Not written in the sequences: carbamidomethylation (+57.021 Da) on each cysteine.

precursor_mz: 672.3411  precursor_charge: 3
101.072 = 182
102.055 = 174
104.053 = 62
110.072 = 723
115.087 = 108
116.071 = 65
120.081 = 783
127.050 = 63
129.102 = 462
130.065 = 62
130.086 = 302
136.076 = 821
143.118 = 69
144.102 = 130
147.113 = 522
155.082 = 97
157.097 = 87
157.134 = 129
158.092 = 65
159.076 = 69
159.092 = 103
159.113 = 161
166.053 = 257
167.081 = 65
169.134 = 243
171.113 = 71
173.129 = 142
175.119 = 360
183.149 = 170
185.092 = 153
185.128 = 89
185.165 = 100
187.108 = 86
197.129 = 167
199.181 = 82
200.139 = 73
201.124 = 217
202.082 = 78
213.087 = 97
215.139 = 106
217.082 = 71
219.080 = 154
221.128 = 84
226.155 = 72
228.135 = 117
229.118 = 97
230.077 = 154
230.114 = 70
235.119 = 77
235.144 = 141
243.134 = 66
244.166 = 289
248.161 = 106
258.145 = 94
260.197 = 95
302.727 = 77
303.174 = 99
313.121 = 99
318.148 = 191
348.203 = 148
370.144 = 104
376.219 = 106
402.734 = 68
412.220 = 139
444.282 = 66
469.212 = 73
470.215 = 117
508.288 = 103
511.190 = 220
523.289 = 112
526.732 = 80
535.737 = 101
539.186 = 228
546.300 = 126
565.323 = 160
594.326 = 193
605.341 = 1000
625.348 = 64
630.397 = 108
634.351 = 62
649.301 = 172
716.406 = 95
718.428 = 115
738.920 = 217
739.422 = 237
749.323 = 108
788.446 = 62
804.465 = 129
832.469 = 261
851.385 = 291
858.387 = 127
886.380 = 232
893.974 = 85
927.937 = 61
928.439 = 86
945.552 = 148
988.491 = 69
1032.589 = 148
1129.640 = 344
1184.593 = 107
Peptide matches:
- NDDGHPLHPSLNIPYGIR [99%]
Chemical formula: C89H135N27O27
Monoisotopic mass: 2014.0021 Da
Precursor mass error: -0.3 ppm
Cleavages seen: 11 of 17
Protein match: Proline-rich protein 27 (PRR27, Q6MZM9)
Position in protein: 28-45
Protein's organism: Homo sapiens
Explained peaks:
* 605.341 = y5
* 136.076 = Imm-Y
* 110.072 = Imm-H
* 175.119 = y1
* 1129.640 = y10
* 832.469 = y7
* 739.422 = y13++ isotope
* 886.380 = b8
* 539.186 = b5
* 511.190 = a5
* 738.920 = y13++
* 318.148 = int(PYG)
* 649.301 = b12++
* 565.323 = y10++
* 230.077 = b2
* 348.203 = int(HPL)
* 945.552 = y8
* 1032.589 = y9
* 412.220 = int(PSLN)
* 858.387 = a8
* 718.428 = y6
* 749.323 = b7
* 508.288 = y4
* 535.737 = b10++
* 303.174 = y5++
* 526.732 = b10-H2O++
* 202.082 = a2
* 158.092 = y1-NH3

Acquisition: The sample was taken from Homo sapiens. Fragmentation type: HCD.